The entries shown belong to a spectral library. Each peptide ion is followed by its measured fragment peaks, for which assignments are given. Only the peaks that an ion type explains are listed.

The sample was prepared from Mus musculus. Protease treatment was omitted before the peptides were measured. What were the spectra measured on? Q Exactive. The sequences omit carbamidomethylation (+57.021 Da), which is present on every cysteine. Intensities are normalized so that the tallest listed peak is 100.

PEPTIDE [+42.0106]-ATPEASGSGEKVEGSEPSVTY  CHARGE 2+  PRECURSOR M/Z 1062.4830
136.075|7.8 [imm. Y]
182.081|13.9 [y1+]
215.102|7.0 [b2+]
283.128|45.6 [y2+]
284.159|27.4 [a3+]
294.144|8.0 [b3-H2O+]
298.138|30.8 [int(PEA)]
382.196|8.0 [y3+]
385.207|30.7 [int(PSVT)]
423.187|9.8 [b4-H2O+]
441.197|13.0 [b4+]
512.234|15.7 [b5+]
566.281|100.0 [y5+]
599.267|6.9 [b6+]
955.433|7.3 [y19++]
1138.525|9.8 [b12-H2O+]
1156.546|28.8 [b12+]
1267.566|9.3 [b13-H2O+]
1285.591|15.6 [b13+]
1411.620|19.1 [b15-H2O+]
1540.677|15.5 [b16-H2O+]
1558.678|70.5 [b16+]
Probability correct: 0.99

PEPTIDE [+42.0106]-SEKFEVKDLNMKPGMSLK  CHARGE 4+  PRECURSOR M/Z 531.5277
102.055|11.2 [a1+]
104.053|6.2 [imm. M]
120.081|25.8 [imm. F]
129.102|100.0 [y1-H2O+]
130.050|4.6 [b1+]
130.086|7.1 [y1-NH3+]
147.112|7.5 [y1+]
259.122|3.4 [b4-NH3++]
387.189|2.5 [b3+]
486.236|3.1 [int(PGMSL)]
516.244|4.0 [b4-H2O+]
534.251|3.9 [b4+]
535.289|6.5 [y5+]
549.279|4.0 [b14+++]
614.336|2.9 [y6-H2O+]
632.342|63.0 [y6+]
663.290|9.6 [b5+]
665.348|2.7 [y17+++]
762.357|5.3 [b6+]
1005.495|9.9 [b8+]
1118.590|4.9 [b9+]
1215.600|5.8 [b10-NH3+]
1233.615|17.2 [y11+]
1361.718|10.4 [y12+]
1363.669|5.6 [b11+]
1460.794|10.2 [y13+]
1736.911|3.2 [y15+]
2123.086|76.4 [parent+]
Probability correct: 0.99

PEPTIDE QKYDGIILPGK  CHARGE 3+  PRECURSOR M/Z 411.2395
101.071|2.5 [a1+]
120.081|16.6 [b2-H2O++]
129.102|36.8 [y1-H2O+]
130.086|3.4 [y1-NH3+]
136.075|16.0 [imm. Y]
147.113|8.9 [y1+]
155.081|4.1 [int(PG)]
199.180|10.6 [int(II-CO)]
204.134|19.7 [y2+]
227.175|4.2 [int(II)]
240.133|6.9 [b2-NH3+]
283.175|4.7 [y3-H2O+]
301.186|100.0 [y3+]
396.259|2.8 [y4-H2O+]
403.195|4.7 [b3-NH3+]
414.270|24.5 [y4+]
518.225|3.7 [b4-NH3+]
527.354|11.9 [y5+]
574.258|5.7 [b5-H2O+]
575.245|8.5 [b5-NH3+]
592.271|6.0 [b5+]
677.356|7.5 [a6+]
687.345|10.0 [b6-H2O+]
688.335|13.6 [b6-NH3+]
705.357|7.7 [b6+]
800.425|2.9 [b7-H2O+]
801.413|3.1 [b7-NH3+]
Probability correct: 0.99